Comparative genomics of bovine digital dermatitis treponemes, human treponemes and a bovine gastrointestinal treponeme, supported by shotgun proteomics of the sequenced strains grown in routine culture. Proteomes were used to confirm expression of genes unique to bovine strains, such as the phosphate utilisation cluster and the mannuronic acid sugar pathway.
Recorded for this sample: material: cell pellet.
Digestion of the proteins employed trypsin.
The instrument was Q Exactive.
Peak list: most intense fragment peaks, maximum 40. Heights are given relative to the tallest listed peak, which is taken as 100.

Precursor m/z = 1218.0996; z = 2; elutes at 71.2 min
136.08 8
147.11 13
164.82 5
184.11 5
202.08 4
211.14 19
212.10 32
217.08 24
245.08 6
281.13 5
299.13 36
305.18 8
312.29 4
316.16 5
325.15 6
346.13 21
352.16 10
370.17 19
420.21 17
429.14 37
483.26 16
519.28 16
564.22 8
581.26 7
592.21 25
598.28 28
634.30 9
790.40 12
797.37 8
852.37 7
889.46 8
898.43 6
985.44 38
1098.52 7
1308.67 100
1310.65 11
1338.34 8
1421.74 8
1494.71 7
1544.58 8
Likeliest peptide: TDEAPNSAIDIPLLSTYDVDSAK
Conf.: 0.99
Mods: none
Molecular formula: C105H167N25O41
Backbone bonds with an ion: 12 of 22
Neutral mass: 2434.185 Da
Residues whose order the peaks leave open: T1-D2, A4-I11, P12-L13, S21-A22
Fragment assignments:
136.08 8 Y immonium
147.11 13 y1+
164.82 5 unknown
184.11 5 PN-CO internal
202.08 4 NS internal
211.14 19 IP internal
212.10 32 PN internal
217.08 24 b2+
245.08 6 DE internal
281.13 5 PNS-H2O internal
299.13 36 PNS internal
305.18 8 y3+
312.29 4 unknown
316.16 5 unknown
325.15 6 unknown
346.13 21 b3+
352.16 10 unknown
370.17 19 APNS internal
420.21 17 y4+
429.14 37 unknown
483.26 16 unknown
519.28 16 y5+
564.22 8 unknown
581.26 7 unknown
592.21 25 unknown
598.28 28 PNSAID internal
634.30 9 y6+
790.40 12 unknown
797.37 8 y7+
852.37 7 unknown
889.46 8 unknown
898.43 6 y8+
985.44 38 y9+
1098.52 7 y10+
1308.67 100 y12+
1310.65 11 unknown
1338.34 8 unknown
1421.74 8 unknown
1494.71 7 unknown
1544.58 8 unknown